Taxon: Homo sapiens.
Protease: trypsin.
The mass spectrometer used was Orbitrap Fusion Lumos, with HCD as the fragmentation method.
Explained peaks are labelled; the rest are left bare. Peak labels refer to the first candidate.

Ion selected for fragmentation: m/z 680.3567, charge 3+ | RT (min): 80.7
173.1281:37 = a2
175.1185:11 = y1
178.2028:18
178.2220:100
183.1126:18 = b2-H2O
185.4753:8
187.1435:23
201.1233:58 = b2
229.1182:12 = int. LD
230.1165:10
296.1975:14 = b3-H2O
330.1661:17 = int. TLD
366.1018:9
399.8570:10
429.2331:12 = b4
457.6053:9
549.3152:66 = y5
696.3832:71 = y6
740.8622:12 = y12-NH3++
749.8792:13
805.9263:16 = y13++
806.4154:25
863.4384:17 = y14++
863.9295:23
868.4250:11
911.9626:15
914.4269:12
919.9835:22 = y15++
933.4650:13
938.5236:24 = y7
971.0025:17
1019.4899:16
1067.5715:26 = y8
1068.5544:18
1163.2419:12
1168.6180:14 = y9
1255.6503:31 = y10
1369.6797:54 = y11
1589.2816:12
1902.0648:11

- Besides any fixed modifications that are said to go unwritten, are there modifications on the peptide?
  Yes, this peptide has a diglycine remnant of ubiquitin on K11.

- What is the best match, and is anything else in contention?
  #1 VTLDLQNSTEK(gg)FGGFLR - very high, 99%